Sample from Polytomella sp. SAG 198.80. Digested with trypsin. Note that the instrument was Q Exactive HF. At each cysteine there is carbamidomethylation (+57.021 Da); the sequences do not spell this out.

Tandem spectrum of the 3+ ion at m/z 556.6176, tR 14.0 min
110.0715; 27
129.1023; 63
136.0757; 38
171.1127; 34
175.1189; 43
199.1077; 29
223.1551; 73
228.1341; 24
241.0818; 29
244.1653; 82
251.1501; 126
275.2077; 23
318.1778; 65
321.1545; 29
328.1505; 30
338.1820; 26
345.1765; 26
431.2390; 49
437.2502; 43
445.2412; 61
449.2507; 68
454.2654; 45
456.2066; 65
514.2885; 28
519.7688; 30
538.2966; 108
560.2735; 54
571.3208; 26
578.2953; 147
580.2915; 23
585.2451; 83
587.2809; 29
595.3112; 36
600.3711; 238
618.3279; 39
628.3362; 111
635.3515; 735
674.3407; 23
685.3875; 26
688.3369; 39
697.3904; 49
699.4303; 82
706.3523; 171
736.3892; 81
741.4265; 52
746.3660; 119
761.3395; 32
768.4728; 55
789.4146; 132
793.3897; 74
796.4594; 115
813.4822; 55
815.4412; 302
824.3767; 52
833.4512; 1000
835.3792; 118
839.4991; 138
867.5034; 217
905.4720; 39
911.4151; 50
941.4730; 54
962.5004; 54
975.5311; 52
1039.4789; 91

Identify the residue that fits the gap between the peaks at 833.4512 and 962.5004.
Gap of 129.0492 observed, consistent with residue mass 129.0426 for glutamate (E).

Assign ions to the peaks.
175.12  y(1)
338.18  y(2)
437.25  y(3)
538.30  y(4)
635.35  y(5)
318.18  y(5)²⁺
833.45  y(7)
962.50  y(8)
251.15  b(2)
449.25  b(4)
578.30  b(5)
706.35  b(6)
321.15  y(2)-NH3
618.33  y(5)-NH3
815.44  y(7)-H2O
431.24  b(4)-H2O
688.34  b(6)-H2O
223.16  a(2)
171.11  int. PT-CO
199.11  int. PT
328.15  int. PTE
456.21  int. PTEQ
110.07  H immonium
136.08  Y immonium

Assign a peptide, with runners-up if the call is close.
HLPTEQEPTPTVYR
Reliability: very strong

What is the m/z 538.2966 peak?
That's y(4) at m/z 538.2966, in other words the last 4 residues (TVYR), charge 1+.

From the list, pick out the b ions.
b2, b4, b5 and b6.

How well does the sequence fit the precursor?
The deviation from the calculated m/z of 556.6178 is -0.3 ppm.